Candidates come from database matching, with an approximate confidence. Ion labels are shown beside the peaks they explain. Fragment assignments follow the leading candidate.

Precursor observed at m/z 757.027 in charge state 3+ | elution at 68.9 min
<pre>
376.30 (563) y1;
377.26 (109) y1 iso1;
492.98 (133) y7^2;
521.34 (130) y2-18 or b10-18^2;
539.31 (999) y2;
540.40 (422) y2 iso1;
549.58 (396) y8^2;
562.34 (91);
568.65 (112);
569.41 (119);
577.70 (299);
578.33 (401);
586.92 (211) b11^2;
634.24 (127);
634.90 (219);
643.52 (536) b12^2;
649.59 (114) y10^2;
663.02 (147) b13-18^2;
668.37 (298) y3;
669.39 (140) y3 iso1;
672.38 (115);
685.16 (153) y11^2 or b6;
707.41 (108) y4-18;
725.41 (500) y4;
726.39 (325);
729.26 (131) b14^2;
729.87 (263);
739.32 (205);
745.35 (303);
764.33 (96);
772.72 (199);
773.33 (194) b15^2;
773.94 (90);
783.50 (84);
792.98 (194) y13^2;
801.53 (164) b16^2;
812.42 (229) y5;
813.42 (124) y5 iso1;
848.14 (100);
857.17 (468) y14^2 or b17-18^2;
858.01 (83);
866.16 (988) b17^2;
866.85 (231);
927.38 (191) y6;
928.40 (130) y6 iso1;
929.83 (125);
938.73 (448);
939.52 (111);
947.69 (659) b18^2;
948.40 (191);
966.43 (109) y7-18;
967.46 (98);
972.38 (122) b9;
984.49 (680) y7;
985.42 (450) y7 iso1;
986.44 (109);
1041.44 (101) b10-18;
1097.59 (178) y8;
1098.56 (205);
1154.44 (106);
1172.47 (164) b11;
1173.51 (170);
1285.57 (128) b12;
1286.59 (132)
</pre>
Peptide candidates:
* THTDTESEASILGDSGEYK(tmt) (secure, 99%)
Modifications: a TMT 6/10/11-plex tag on K19; Monoisotopic mass: 2268.0597 Da; Bonds covered: 10 of 18; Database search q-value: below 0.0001; Source protein: Peptidyl-tRNA hydrolase 2, mitochondrial (PTRH2, Q9Y3E5); Location: 48-66; Measured neutral mass: 2268.059 Da

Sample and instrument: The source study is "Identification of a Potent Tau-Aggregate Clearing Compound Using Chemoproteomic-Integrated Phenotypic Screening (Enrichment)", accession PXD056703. Species sampled: Homo sapiens. Conditions of this sample: strain: SH-SY5Y; material: cell lysate; extract: streptavidin enrichment of probe-labelled proteins. Enzyme: trypsin. Which instrument and fragmentation? Orbitrap Fusion Lumos and CID. Fragment m/z values are accurate only to about 0.5.